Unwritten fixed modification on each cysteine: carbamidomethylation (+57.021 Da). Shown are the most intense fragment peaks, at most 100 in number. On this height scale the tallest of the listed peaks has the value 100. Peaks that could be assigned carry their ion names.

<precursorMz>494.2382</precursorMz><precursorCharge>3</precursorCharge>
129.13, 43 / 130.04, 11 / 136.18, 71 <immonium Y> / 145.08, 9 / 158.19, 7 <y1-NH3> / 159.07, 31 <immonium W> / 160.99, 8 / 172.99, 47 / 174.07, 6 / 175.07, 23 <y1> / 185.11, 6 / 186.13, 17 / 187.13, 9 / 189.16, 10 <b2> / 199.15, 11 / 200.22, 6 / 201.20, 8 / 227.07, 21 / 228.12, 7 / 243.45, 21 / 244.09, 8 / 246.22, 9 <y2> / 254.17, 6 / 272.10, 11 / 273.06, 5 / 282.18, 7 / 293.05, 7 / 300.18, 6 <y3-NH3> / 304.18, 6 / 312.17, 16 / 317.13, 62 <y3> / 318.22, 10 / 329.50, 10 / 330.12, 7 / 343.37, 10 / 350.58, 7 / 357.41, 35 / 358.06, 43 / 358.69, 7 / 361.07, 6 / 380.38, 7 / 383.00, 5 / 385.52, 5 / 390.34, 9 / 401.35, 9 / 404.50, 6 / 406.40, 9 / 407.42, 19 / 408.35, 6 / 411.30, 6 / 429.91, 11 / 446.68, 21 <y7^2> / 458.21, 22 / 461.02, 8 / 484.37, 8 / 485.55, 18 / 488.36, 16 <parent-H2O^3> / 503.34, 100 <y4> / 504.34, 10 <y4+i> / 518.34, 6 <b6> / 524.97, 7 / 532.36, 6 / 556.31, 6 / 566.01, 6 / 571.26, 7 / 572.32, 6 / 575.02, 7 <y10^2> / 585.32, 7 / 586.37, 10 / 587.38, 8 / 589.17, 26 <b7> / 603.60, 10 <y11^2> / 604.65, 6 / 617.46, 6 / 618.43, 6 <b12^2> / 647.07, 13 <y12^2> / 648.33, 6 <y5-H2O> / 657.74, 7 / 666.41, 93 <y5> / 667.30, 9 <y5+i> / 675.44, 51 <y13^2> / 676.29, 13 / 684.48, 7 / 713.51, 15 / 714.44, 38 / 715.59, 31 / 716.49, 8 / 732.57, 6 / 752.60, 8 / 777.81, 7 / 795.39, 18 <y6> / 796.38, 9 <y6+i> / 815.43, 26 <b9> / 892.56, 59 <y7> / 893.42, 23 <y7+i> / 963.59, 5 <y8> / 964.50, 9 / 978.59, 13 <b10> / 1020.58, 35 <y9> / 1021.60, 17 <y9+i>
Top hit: MGSGKGAPEYWAAR (confidence 0.99)
PTMs: none
Formula: C65H97N19O19S
Calculated mass: 1479.6929 Da
Explained intensity: 50%
Bond coverage: 13 of 13
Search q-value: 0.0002
Protein match: Large ribosomal subunit protein uL16 (rplP, A9W4Q8)
Position in protein: 83-96
Neutral mass: 1479.693 Da

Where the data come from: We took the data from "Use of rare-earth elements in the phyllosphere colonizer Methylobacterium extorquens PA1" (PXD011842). The sample analysed here came from Methylorubrum extorquens PA1. The sample: strain: PA1; material: bacterial cells. Digestion of the proteins employed trypsin. MS/MS on Orbitrap Fusion, fragmentation by HCD. Fragment masses are of low resolution, good to about 0.5 m/z.